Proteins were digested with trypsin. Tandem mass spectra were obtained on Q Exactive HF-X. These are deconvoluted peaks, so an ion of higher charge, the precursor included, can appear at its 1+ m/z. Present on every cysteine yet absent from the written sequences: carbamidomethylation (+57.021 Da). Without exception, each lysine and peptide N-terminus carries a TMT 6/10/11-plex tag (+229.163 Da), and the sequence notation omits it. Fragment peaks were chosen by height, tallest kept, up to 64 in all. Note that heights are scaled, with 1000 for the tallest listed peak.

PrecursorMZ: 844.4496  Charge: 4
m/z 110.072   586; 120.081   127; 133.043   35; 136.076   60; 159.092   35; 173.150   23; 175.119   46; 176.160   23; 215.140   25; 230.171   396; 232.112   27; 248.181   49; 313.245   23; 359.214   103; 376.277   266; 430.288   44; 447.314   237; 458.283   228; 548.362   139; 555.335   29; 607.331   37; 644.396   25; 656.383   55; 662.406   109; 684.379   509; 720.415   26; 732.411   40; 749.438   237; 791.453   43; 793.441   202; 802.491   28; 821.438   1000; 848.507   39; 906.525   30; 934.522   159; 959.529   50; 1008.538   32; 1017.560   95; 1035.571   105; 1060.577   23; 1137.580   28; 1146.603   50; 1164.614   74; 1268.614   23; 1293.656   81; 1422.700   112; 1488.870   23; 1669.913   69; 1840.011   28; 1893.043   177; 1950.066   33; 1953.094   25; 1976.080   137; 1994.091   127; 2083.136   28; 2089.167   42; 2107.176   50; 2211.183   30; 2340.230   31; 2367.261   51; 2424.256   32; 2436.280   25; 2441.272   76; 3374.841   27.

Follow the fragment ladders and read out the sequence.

The 4+ precursor ion, m/z 844.4496, has neutral mass 3373.769 Da.

We read the y series from the C-terminus, starting from water plus a proton (19.018):
y1 376.277: +357.259 = K(+229.16)
y2 447.314: +71.037 = A
y3 548.362: +101.048 = T
y4 662.406: +114.044 = N
y5 749.438: +87.032 = S
y6 848.507: +99.069 = V
y7 1008.538: +160.031 = C(+57.02)
y8 1137.580: +129.042 = E
y9 1268.614: +131.034 = M
y 1840.011: +571.397 = residues left unassigned
y 1953.094: +113.083 = L/I
y 2211.183: +258.089 = maybe E + E
y 2340.230: +129.047 = E
y 2441.272: +101.042 = T
MH+ minus the last y ion: 933.50 = residues left unassigned

b fragments, read from the N-terminus, starting with one proton (1.007):
b1 359.214: +358.207 = E with the terminal +229.16
b2 458.283: +99.069 = V
b3 555.335: +97.052 = P
b4 684.379: +129.044 = E
b5 821.438: +137.059 = H
b6 934.522: +113.084 = L/I
b7 1035.571: +101.049 = T
b8 1164.614: +129.043 = E
b9 1293.656: +129.042 = E
b10 1422.700: +129.044 = E
b12 1893.043: +470.343 = a gap, perhaps K(+229.16) + L/I
b13 1994.091: +101.048 = T
b14 2107.176: +113.085 = L/I
b16 2367.261: +260.085 = a gap, perhaps E + M

b 1893.043 plus y 1840.011 differs from the neutral mass plus two protons by 357.27 = K(+229.16)

The sequence assigned to this spectrum is EVPEHITEEELKTLMECVSNTAK, and its computed mass is 3373.772 Da. These steps cannot tell L from I.

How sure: 99%
What each peak is: 821.438 -> b5 | 110.072 -> imm(H) | 684.379 -> b4 | 230.171 -> whole tag | 376.277 -> y1 | 447.314 -> y2 | 749.438 -> y5 | 458.283 -> b2 | 793.441 -> a5 | 1893.043 -> b12 | 934.522 -> b6 | 548.362 -> y3 | 1976.080 -> b13-H2O | 1994.091 -> b13 | 1422.700 -> b10 | 662.406 -> y4 | 1035.571 -> b7 | 359.214 -> b1 | 1017.560 -> b7-H2O | 1293.656 -> b9 | 2441.272 -> y17 | 1164.614 -> b8 | 656.383 -> a4 | 2367.261 -> b16 | 1146.603 -> b8-H2O | 2107.176 -> b14 | 430.288 -> a2 | 2089.167 -> b14-H2O | 732.411 -> y5-NH3 | 848.507 -> y6 | 133.043 -> imm(C(cam)) | 1008.538 -> y7 | 2424.256 -> y17-NH3 | 2340.230 -> y16 | 2211.183 -> y15 | 906.525 -> a6 | 555.335 -> b3 | 1840.011 -> y12 | 1137.580 -> y8 | 1953.094 -> y13 | 644.396 -> y4-H2O | 215.140 -> internal IT | 1268.614 -> y9